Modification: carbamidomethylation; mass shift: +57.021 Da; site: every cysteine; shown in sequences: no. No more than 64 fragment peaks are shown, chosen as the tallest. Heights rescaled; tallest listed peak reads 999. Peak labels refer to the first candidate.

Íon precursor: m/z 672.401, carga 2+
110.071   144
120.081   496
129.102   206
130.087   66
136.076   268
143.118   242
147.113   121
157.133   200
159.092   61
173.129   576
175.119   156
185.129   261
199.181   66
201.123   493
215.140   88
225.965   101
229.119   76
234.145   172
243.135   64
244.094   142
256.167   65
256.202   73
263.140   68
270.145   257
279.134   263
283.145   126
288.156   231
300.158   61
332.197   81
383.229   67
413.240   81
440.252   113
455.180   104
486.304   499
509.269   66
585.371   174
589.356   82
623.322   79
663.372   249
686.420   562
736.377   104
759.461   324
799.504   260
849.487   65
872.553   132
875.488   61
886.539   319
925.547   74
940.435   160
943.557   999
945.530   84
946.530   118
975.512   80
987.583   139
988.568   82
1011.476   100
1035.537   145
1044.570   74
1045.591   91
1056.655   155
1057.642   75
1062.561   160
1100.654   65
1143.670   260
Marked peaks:
175.119  y1
486.304  y4
585.371  y5
686.420  y6
799.504  y7
886.539  y8
943.557  y9
1143.670  y11
201.123  b2
288.156  b3
925.547  y9-H2O
270.145  b3-H2O
383.229  b4-H2O
440.252  b5-H2O
173.129  a2
215.140  int LT
Top candidate: SLSLGSLTVPLTR
Confidence: firm
Not ruled out: none
Modified residues: none; Formula: C59H106N16O19; Calculated monoisotopic mass: 1342.7820 Da; Bonds covered: 9 of 12; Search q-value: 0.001; Neutral mass: 1342.787 Da

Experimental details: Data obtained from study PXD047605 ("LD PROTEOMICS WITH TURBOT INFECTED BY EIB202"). Sample origin: Scophthalmus maximus. Experimental condition: material: liver lipid droplets; time: 48 hours post-injection; treatment: PBS injection (control). Protease used: trypsin. Run on Q Exactive HF, fragmented with HCD.